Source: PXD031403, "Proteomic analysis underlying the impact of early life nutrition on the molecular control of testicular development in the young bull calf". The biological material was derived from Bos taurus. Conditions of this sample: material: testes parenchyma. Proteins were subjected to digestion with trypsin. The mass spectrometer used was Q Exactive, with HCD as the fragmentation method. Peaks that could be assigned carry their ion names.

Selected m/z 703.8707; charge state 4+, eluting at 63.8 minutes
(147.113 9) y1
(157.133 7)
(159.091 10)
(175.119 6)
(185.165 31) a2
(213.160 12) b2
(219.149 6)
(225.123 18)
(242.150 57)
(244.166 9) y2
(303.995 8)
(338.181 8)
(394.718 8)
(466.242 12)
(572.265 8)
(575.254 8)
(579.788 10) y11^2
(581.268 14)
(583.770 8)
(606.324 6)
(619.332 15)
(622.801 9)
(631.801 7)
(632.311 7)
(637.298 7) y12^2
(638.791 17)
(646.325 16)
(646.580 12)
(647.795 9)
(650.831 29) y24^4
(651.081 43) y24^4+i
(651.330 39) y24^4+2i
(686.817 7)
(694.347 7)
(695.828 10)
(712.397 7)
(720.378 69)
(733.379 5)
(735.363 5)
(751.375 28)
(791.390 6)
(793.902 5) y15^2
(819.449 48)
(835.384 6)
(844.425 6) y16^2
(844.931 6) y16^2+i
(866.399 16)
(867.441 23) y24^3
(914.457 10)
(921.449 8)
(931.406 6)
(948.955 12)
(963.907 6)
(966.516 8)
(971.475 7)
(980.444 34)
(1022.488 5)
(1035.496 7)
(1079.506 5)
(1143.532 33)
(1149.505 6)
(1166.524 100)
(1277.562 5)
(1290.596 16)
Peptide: LVPLEHGEIHTSLIN(deam)GRPSSDDLSPK - likely